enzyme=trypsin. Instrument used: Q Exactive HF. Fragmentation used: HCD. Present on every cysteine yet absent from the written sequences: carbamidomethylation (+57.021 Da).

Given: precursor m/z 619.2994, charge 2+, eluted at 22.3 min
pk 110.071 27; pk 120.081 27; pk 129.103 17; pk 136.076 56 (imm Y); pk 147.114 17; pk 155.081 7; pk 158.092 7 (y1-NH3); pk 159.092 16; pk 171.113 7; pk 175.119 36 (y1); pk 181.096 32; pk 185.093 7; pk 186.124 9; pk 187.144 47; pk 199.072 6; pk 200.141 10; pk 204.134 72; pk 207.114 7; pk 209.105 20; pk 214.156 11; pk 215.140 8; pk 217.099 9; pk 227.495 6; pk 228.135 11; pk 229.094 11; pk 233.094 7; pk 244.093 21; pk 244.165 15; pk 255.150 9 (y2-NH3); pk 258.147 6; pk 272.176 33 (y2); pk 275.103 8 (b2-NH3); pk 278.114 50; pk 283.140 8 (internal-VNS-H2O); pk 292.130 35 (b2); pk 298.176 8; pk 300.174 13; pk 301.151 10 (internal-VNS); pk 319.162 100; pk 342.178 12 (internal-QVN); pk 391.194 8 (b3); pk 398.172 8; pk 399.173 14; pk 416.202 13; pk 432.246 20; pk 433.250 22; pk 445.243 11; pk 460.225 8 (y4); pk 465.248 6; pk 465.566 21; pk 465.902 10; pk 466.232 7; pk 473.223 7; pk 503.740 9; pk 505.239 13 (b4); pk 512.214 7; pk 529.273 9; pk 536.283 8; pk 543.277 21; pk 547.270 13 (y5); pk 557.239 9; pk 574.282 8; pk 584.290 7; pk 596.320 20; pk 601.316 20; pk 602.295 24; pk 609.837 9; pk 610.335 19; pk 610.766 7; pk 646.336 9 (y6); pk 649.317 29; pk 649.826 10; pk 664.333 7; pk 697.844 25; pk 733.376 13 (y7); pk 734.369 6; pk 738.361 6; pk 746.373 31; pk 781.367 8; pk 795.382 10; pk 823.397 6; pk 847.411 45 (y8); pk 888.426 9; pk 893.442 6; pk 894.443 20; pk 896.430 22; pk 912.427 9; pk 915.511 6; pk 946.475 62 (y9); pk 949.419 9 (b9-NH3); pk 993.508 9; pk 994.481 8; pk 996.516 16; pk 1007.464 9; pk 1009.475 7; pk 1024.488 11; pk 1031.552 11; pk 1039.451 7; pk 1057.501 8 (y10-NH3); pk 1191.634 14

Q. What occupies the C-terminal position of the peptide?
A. Arginine, written R.

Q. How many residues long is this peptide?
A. 11 residues long.

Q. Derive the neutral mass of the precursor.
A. 1236.584 Da, obtained as 2 × (m/z − 1.00728).

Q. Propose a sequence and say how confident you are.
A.
#1 YQVNSVSMGPR: 90%

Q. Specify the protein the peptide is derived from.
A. Zona occludens protein 1 (TJP1, A0AAA9S4Y0), residues 1689 to 1699.